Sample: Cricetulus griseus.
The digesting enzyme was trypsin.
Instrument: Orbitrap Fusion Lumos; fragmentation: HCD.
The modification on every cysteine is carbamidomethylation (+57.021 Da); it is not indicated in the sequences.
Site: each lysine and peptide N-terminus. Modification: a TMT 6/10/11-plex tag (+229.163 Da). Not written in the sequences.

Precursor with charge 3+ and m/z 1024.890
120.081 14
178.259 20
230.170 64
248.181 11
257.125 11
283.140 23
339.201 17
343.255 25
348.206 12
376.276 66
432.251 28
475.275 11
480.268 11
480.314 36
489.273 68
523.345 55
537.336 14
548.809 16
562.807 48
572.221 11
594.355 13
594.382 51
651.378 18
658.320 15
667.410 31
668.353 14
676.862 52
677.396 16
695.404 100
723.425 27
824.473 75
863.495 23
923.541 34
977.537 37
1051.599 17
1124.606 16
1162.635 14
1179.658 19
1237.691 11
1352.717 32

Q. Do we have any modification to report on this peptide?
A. Nope.

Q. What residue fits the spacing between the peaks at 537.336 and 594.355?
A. The difference is 57.019, which corresponds to glycine (G), residue mass 57.021.

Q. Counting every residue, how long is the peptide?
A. It has 26 residues.

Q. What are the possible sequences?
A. {"LHGGTPANFLDVGGGATVQQVTEAFK": "99%"}

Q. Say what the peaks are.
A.
Imm-F 120.08
whole tag 230.17
internal QQ 257.13
internal PAN 283.14
b5-H2O++ 339.20
b1 343.26
b5++ 348.21
y1 376.28
b7++ 432.25
b8-H2O++ 480.27
b2 480.31
b8++ 489.27
y2 523.35
b3 537.34
b9++ 562.81
b4 594.36
y3 594.38
internal PANFLD 658.32
a5 667.41
b11-NH3++ 668.35
b11++ 676.86
b5-H2O 677.40
b5 695.40
y4 723.43
y5 824.47
b7 863.50
y6 923.54
b8 977.54
y7 1051.60
b9 1124.61
y8-NH3 1162.64
y8 1179.66
b10 1237.69
b11 1352.72

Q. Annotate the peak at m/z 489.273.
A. Ion b8++ is the peak at m/z 489.273: the first 8 residues (LHGGTPAN), charge 2+.

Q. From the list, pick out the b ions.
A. b1, b2, b3, b4, b5, b7, b8, b9, b10 and b11.

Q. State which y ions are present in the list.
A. y1, y2, y3, y4, y5, y6, y7 and y8.